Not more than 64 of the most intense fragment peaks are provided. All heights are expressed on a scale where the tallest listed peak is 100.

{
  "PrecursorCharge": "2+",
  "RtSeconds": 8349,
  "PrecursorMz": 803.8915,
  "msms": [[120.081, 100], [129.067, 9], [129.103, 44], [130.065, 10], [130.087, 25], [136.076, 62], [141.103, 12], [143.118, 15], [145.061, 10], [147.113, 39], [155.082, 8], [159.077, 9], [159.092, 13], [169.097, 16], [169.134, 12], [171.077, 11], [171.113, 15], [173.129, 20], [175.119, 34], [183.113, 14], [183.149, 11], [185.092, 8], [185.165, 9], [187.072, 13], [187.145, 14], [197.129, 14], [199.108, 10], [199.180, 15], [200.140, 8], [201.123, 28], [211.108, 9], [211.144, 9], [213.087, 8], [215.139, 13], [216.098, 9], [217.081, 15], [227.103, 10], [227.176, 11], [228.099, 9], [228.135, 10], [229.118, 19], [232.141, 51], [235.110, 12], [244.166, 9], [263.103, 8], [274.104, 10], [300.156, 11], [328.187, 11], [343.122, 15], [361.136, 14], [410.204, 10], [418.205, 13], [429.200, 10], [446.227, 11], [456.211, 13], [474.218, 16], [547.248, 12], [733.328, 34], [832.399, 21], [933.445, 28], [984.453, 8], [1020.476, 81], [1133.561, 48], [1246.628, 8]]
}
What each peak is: y1 +R (175.119), y2 +G (232.141), y4 +AD (418.205), y5 +E (547.248), y6 +W (733.328), y7 +V (832.399), y8 +T (933.445), y9 +S (1020.476), y10 +L (1133.561), b2 +GS (145.061), b4 +TD (361.136), b5 +L (474.218), b3-18 (228.099), b4-18 (343.122), b5-18 (456.211), a5 (446.227), Imm-W (159.092)
Peptide: GSTDLLSTVWEADGR
Match probability: 99%
PTMs: none | Formula: C68H107N19O26 | Theoretical neutral mass: 1605.7635 Da | Error: +3.1 ppm | Protein: Microsomal triglyceride transfer protein homolog (dsc-4, G5ECG7) | Organism: Caenorhabditis elegans | Stretches of unproven order: G1-S2, T3-D4, A12-D13

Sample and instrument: Species in the dataset: Caenorhabditis elegans and Homo sapiens. Protease for the digest: trypsin. Mass spectrometer Q Exactive HF, fragmentation HCD.